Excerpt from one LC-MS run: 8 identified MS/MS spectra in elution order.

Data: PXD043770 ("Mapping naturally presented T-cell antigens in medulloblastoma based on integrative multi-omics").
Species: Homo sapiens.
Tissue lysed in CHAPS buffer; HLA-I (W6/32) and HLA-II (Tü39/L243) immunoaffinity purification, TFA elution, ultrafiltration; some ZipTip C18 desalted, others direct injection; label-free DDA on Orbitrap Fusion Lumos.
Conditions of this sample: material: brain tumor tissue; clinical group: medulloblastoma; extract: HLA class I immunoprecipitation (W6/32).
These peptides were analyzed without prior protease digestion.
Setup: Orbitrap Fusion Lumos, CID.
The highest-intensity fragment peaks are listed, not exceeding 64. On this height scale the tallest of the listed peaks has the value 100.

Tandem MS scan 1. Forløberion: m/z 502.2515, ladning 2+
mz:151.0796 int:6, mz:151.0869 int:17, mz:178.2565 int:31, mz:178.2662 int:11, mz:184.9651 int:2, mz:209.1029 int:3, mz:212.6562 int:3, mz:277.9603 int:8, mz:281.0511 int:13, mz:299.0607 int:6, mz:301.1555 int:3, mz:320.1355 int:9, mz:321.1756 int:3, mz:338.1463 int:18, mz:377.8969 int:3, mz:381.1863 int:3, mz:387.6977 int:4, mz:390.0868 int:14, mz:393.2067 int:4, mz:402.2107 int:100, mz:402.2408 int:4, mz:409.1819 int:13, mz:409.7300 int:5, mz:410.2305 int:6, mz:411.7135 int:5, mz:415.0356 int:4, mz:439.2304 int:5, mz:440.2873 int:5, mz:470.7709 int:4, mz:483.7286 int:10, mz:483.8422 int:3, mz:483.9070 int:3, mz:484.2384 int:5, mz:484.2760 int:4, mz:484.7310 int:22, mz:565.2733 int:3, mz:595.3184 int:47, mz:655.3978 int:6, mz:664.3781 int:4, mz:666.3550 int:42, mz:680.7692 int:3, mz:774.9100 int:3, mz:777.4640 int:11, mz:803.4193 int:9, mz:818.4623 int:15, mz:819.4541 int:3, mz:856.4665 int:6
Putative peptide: AEHAGVRTY - 99%
Explained peaks: [(439.2304, "y3"), (595.3184, "y5"), (666.3550, "y6"), (803.4193, "y7"), (402.2107, "y7 2+"), (338.1463, "b3"), (409.1819, "b4"), (565.2733, "b6"), (411.7135, "b8 2+"), (393.2067, "y7-H2O 2+"), (320.1355, "b3-H2O"), (381.1863, "a4"), (209.1029, "int. HA")]

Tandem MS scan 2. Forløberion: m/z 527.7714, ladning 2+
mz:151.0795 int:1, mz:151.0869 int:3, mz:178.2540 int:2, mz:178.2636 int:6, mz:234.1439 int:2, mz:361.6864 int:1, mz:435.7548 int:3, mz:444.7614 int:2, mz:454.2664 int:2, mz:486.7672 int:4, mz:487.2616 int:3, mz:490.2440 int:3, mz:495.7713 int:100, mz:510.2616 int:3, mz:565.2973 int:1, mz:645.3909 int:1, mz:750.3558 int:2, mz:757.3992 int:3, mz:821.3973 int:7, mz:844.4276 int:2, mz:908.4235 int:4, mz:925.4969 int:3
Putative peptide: RVSM(+15.99)PYASK - 90%
Explained peaks: [(234.1439, "y2"), (565.2973, "y5"), (490.2440, "b4"), (750.3558, "b6"), (821.3973, "b7"), (908.4235, "b8"), (757.3992, "b7-CH4SO"), (844.4276, "b8-CH4SO"), (495.7713, "precursor-CH4SO 2+")]

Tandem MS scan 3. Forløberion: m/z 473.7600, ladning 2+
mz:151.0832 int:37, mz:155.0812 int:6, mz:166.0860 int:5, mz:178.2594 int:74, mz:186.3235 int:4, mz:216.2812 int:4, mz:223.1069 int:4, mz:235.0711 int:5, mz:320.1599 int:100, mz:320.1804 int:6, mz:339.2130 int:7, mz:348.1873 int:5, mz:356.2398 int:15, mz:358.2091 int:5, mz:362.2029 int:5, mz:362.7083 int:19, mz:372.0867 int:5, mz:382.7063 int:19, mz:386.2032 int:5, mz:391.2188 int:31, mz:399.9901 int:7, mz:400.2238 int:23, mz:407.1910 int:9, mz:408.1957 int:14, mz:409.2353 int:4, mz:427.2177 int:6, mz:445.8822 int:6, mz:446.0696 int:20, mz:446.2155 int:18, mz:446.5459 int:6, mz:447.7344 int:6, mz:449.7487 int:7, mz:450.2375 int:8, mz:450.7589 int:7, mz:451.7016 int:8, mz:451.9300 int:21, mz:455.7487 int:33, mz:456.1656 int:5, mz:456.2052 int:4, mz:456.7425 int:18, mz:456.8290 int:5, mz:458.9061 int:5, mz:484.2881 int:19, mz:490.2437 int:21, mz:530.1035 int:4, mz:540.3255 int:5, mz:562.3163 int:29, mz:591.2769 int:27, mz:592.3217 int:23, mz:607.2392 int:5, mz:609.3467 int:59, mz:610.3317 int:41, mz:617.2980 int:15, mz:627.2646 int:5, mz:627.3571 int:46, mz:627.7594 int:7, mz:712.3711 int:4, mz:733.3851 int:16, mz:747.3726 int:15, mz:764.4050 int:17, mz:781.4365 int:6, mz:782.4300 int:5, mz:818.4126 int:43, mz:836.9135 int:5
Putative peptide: KARPSSPGF - 99%
Explained peaks: [(166.0860, "y1"), (223.1069, "y2"), (320.1599, "y3"), (407.1910, "y4"), (591.2769, "y6"), (747.3726, "y7"), (818.4126, "y8"), (356.2398, "b3"), (540.3255, "b5"), (627.3571, "b6"), (362.7083, "b7 2+"), (781.4365, "b8"), (391.2188, "b8 2+"), (339.2130, "b3-NH3"), (609.3467, "b6-H2O"), (610.3317, "b6-NH3"), (764.4050, "b8-NH3"), (382.7063, "b8-NH3 2+"), (155.0812, "int. PG")]

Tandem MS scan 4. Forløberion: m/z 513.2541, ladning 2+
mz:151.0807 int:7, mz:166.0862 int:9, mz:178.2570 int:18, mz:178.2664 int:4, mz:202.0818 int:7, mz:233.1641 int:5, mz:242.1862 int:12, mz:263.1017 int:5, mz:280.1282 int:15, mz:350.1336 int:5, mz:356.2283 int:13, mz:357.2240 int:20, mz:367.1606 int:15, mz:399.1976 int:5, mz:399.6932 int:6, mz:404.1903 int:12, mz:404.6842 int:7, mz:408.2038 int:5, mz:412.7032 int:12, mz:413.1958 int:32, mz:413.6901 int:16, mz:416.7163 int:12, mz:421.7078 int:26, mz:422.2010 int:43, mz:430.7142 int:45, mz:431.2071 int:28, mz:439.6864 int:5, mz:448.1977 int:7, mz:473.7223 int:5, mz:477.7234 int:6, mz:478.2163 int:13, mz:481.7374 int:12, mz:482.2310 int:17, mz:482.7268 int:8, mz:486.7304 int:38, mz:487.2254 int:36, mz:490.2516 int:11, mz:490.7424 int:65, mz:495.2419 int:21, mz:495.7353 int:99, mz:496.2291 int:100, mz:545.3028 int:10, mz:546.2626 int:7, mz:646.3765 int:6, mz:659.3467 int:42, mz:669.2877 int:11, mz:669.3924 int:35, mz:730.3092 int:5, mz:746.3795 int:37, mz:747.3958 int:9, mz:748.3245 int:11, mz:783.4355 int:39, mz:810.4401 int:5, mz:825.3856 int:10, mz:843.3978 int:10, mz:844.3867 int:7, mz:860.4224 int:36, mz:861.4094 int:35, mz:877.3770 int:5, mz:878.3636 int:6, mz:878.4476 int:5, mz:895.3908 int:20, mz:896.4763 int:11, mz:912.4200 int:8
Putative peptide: ISRSTNSNF - 99%
Explained peaks: [(166.0862, "y1"), (280.1282, "y2"), (367.1606, "y3"), (669.2877, "y6"), (825.3856, "y7"), (413.1958, "y7 2+"), (912.4200, "y8"), (357.2240, "b3"), (545.3028, "b5"), (659.3467, "b6"), (746.3795, "b7"), (860.4224, "b8"), (430.7142, "b8 2+"), (263.1017, "y2-NH3"), (350.1336, "y3-NH3"), (404.1903, "y7-H2O 2+"), (404.6842, "y7-NH3 2+"), (895.3908, "y8-NH3"), (448.1977, "y8-NH3 2+"), (843.3978, "b8-NH3"), (421.7078, "b8-H2O 2+"), (422.2010, "b8-NH3 2+")]

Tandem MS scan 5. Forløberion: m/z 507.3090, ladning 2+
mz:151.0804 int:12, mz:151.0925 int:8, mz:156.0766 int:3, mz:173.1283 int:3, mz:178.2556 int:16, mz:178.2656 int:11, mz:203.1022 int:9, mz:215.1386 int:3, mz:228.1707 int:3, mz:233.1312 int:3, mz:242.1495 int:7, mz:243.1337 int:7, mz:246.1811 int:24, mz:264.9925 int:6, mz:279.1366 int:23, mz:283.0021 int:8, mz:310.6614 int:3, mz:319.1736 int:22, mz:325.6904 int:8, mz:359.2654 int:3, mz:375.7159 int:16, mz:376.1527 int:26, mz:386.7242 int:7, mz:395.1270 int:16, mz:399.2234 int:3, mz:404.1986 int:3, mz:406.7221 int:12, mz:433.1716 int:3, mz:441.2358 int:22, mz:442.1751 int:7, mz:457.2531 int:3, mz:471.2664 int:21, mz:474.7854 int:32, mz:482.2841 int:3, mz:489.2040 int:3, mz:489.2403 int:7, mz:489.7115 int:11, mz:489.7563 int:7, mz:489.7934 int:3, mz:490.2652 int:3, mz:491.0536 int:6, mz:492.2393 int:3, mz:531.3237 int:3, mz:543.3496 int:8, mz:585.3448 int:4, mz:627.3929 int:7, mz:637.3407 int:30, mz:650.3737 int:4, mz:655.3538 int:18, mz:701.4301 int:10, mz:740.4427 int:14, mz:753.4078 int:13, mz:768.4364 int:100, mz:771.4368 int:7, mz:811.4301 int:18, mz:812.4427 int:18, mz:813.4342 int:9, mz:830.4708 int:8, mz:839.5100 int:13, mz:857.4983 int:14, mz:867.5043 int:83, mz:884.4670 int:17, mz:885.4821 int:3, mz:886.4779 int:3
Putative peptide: RLSNPSLVK - 99%
Explained peaks: [(246.1811, "y2"), (359.2654, "y3"), (543.3496, "y5"), (471.2664, "b4"), (655.3538, "b6"), (768.4364, "b7"), (867.5043, "b8"), (228.1707, "y2-H2O"), (215.1386, "y4-NH3 2+"), (637.3407, "b6-H2O"), (319.1736, "b6-H2O 2+"), (375.7159, "b7-H2O 2+"), (740.4427, "a7"), (839.5100, "a8")]

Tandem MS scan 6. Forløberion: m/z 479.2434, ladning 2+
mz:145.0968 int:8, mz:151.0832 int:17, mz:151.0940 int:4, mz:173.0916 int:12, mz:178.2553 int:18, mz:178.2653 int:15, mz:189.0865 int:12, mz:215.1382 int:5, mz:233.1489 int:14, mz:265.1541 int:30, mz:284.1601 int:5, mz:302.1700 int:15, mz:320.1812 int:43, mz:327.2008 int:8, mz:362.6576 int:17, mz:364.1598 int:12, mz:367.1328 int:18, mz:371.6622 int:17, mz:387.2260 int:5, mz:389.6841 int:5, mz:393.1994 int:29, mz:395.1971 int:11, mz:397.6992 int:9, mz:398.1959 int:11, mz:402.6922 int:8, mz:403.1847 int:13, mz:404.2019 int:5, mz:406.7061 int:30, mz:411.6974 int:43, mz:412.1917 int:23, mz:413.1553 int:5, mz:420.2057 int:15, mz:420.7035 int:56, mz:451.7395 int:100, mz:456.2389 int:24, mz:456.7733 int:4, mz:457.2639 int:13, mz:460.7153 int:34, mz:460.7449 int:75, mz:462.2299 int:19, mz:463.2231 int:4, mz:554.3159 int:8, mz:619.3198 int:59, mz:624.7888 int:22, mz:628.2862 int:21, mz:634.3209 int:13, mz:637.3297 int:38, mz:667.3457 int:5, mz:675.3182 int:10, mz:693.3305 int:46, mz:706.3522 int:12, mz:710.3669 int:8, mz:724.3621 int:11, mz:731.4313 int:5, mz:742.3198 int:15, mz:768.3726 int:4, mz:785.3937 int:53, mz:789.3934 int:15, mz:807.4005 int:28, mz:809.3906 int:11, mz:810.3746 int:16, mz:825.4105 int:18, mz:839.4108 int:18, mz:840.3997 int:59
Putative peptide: TAGPHTQFV - 85%
Explained peaks: [(265.1541, "y2"), (785.3937, "y7"), (393.1994, "y7 2+"), (173.0916, "b2"), (693.3305, "b7"), (840.3997, "b8"), (420.7035, "b8 2+"), (710.3669, "y6-H2O"), (768.3726, "y7-NH3"), (839.4108, "y8-NH3"), (420.2057, "y8-NH3 2+"), (675.3182, "b7-H2O"), (411.6974, "b8-H2O 2+"), (412.1917, "b8-NH3 2+"), (145.0968, "a2")]

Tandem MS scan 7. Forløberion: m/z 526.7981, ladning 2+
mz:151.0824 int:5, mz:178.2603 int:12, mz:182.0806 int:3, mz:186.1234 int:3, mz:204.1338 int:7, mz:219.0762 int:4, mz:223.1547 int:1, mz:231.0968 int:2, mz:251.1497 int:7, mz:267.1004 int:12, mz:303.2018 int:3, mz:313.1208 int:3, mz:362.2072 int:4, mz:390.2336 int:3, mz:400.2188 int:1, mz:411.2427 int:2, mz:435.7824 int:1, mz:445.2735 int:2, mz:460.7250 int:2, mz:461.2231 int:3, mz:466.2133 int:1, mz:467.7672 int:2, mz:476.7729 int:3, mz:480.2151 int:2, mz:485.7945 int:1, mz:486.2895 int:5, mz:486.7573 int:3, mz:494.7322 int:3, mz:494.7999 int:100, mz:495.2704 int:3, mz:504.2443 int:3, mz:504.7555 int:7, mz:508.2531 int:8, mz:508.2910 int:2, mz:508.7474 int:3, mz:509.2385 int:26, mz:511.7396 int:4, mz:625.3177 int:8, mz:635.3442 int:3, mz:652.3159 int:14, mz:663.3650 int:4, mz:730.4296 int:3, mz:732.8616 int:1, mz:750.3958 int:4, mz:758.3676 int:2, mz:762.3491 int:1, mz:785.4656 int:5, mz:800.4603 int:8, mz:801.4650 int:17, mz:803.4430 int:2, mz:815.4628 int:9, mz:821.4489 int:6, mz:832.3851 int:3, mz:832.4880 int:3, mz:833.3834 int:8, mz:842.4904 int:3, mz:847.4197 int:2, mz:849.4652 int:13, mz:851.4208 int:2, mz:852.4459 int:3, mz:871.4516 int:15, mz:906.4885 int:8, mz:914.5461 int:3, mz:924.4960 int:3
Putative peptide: RVM(+15.99)IFSVGK - 90%
Explained peaks: [(204.1338, "y2"), (303.2018, "y3"), (390.2336, "y4"), (663.3650, "b5"), (750.3958, "b6"), (849.4652, "b7"), (906.4885, "b8"), (186.1234, "y2-H2O"), (832.4880, "y8-CH4SO"), (785.4656, "b7-CH4SO"), (842.4904, "b8-CH4SO"), (494.7999, "precursor-CH4SO 2+")]

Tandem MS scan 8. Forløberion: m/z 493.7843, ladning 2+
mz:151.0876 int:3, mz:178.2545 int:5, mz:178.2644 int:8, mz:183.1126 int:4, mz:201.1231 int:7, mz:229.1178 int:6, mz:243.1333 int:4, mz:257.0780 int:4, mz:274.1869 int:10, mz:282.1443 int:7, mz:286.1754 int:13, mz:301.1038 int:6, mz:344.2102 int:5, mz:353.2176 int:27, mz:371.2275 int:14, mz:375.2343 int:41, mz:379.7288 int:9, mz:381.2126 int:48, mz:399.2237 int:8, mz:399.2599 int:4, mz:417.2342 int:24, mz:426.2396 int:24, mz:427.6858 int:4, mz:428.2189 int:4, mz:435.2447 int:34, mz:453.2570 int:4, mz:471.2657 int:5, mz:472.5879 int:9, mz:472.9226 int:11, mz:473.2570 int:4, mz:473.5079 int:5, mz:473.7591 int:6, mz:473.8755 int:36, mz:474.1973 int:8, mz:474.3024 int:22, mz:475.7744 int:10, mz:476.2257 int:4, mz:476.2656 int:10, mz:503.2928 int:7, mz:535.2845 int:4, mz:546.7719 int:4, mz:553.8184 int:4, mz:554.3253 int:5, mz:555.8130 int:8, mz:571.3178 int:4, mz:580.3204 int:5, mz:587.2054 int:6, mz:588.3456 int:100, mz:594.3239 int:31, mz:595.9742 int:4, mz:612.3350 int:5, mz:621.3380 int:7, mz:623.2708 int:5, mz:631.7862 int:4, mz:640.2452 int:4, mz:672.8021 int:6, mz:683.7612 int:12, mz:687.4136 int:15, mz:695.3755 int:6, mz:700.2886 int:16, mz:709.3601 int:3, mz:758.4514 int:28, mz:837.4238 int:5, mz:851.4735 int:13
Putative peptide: EVAVNVTRV - 99%
Explained peaks: [(274.1869, "y2"), (375.2343, "y3"), (474.3024, "y4"), (588.3456, "y5"), (687.4136, "y6"), (344.2102, "y6 2+"), (758.4514, "y7"), (379.7288, "y7 2+"), (229.1178, "b2"), (399.2237, "b4"), (612.3350, "b6"), (435.2447, "b8 2+"), (571.3178, "y5-NH3"), (282.1443, "b3-H2O"), (381.2126, "b4-H2O"), (594.3239, "b6-H2O"), (695.3755, "b7-H2O"), (851.4735, "b8-H2O"), (426.2396, "b8-H2O 2+"), (201.1231, "a2"), (371.2275, "a4"), (471.2657, "int. NVTR")]